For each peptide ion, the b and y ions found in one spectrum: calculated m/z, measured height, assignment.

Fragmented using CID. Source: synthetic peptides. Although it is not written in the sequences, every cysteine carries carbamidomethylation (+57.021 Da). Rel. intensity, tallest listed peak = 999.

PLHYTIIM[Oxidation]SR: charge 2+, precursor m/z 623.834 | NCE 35
```
175.119 | 1 "y1"
211.144 | 4 "b2"
262.151 | 12 "y2"
318.181 | 12 "y5²⁺"
348.203 | 126 "b3"
363.203 | 6 "b6²⁺"
368.705 | 1 "y6²⁺"
409.186 | 42 "y3"
450.236 | 8 "y7²⁺"
493.262 | 8 "b8²⁺"
511.266 | 88 "b4"
518.766 | 999 "y8²⁺"
522.270 | 132 "y4"
575.308 | 91 "y9²⁺"
612.314 | 73 "b5"
635.354 | 72 "y5"
725.398 | 66 "b6"
736.402 | 290 "y6"
838.482 | 35 "b7"
899.466 | 427 "y7"
985.518 | 20 "b8"
1036.524 | 77 "y8"
1072.550 | 8 "b9"
1149.609 | 4 "y9"
```

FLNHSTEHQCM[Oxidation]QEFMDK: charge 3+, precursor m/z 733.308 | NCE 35
```
261.160 | 83 "b2"
262.140 | 112 "y2"
300.150 | 32 "b5²⁺"
335.149 | 11 "y5²⁺"
375.203 | 210 "b3"
393.180 | 87 "y3"
399.179 | 10 "y6²⁺"
472.696 | 112 "y7²⁺"
483.725 | 285 "b8²⁺"
512.262 | 159 "b4"
540.249 | 332 "y4"
547.754 | 162 "b9²⁺"
599.294 | 71 "b5"
616.741 | 359 "y9²⁺"
627.770 | 136 "b10²⁺"
669.291 | 348 "y5"
685.270 | 457 "y10²⁺"
700.341 | 286 "b6"
701.287 | 758 "b11²⁺"
765.317 | 89 "b12²⁺"
797.350 | 83 "y6"
800.315 | 178 "y12²⁺"
829.384 | 430 "b7"
829.838 | 430 "b13²⁺"
843.831 | 647 "y13²⁺"
912.361 | 340 "y14²⁺"
944.385 | 145 "y7"
966.443 | 392 "b8"
968.892 | 388 "b15²⁺"
969.382 | 999 "y15²⁺"
1026.406 | 565 "b16²⁺"
1094.501 | 58 "b9"
1104.416 | 190 "y8"
1232.474 | 37 "y9"
1254.532 | 16 "b10"
1401.567 | 13 "b11"
```

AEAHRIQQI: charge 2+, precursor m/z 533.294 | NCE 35
```
201.087 | 56 "b2"
260.160 | 63 "y2"
272.124 | 19 "b3"
283.146 | 11 "b5²⁺"
388.219 | 10 "y3"
397.735 | 143 "y6²⁺"
403.717 | 173 "b7²⁺"
409.183 | 58 "b4"
433.254 | 633 "y7²⁺"
467.746 | 999 "b8²⁺"
501.303 | 179 "y4"
565.284 | 139 "b5"
657.404 | 190 "y5"
678.368 | 213 "b6"
794.463 | 76 "y6"
806.427 | 285 "b7"
865.500 | 71 "y7"
934.485 | 27 "b8"
```

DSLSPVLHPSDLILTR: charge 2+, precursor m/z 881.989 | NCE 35
```
276.167 | 7 "y2"
316.150 | 14 "b3"
389.251 | 23 "y3"
403.182 | 35 "b4"
425.227 | 41 "b8²⁺"
500.235 | 14 "b5"
502.335 | 20 "y4"
517.269 | 30 "b10²⁺"
526.298 | 35 "y9²⁺"
574.783 | 7 "b11²⁺"
582.840 | 30 "y10²⁺"
599.304 | 34 "b6"
615.419 | 203 "y5"
631.325 | 6 "b12²⁺"
632.375 | 14 "y11²⁺"
680.901 | 488 "y12²⁺"
712.388 | 61 "b7"
724.417 | 147 "y13²⁺"
730.446 | 20 "y6"
744.409 | 4 "b14²⁺"
780.959 | 34 "y14²⁺"
794.933 | 1 "b15²⁺"
817.478 | 42 "y7"
824.475 | 270 "y15²⁺"
849.446 | 391 "b8"
914.531 | 999 "y8"
946.499 | 12 "b9"
1033.531 | 26 "b10"
1051.589 | 656 "y9"
1148.558 | 96 "b11"
1164.674 | 182 "y10"
1261.642 | 13 "b12"
1263.742 | 32 "y11"
1360.795 | 193 "y12"
1374.726 | 28 "b13"
1447.827 | 21 "y13"
1487.810 | 14 "b14"
1560.911 | 1 "y14"
1588.858 | 11 "b15"
```